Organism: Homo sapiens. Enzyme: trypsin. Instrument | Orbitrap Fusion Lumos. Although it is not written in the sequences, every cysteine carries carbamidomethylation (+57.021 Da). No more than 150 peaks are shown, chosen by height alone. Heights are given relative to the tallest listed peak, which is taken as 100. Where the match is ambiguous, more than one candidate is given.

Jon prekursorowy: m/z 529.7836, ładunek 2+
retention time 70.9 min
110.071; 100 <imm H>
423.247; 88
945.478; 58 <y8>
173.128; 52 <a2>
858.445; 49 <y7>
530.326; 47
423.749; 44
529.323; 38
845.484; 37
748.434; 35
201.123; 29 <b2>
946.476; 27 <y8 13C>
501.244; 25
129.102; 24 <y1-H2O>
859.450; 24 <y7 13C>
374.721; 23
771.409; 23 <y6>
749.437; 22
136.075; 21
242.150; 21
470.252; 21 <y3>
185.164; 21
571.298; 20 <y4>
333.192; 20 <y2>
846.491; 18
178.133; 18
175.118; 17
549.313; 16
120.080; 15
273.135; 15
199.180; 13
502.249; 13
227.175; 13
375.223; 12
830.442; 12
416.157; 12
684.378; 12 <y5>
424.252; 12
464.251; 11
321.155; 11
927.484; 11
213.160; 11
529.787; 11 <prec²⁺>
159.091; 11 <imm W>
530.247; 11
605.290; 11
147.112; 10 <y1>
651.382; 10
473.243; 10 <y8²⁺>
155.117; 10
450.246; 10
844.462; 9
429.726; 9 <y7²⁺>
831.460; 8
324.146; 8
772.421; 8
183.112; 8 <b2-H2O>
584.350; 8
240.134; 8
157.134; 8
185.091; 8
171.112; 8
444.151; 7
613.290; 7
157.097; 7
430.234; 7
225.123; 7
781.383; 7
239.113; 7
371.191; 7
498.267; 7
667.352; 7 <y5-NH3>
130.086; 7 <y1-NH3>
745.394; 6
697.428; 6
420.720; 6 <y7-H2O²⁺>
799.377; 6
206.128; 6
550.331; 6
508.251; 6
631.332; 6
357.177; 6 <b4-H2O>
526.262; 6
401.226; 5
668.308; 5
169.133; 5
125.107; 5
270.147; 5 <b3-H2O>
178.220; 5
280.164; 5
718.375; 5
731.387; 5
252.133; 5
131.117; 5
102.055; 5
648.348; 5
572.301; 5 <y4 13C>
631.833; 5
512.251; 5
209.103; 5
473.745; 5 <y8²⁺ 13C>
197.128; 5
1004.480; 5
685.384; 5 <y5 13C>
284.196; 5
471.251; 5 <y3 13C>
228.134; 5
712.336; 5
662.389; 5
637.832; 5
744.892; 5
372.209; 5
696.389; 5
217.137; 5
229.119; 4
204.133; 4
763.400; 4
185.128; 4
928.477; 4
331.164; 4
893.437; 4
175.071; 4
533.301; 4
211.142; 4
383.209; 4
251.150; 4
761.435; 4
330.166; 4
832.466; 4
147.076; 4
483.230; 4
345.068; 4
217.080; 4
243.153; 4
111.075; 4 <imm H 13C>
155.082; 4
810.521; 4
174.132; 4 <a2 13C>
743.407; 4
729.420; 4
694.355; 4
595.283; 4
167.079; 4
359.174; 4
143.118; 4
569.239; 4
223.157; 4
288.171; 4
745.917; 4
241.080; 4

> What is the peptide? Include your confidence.
LSSSLTHWK
Confidence: 0.99

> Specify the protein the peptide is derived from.
Ragulator complex protein LAMTOR1 (LAMTOR1, Q6IAA8), residues 95 to 103.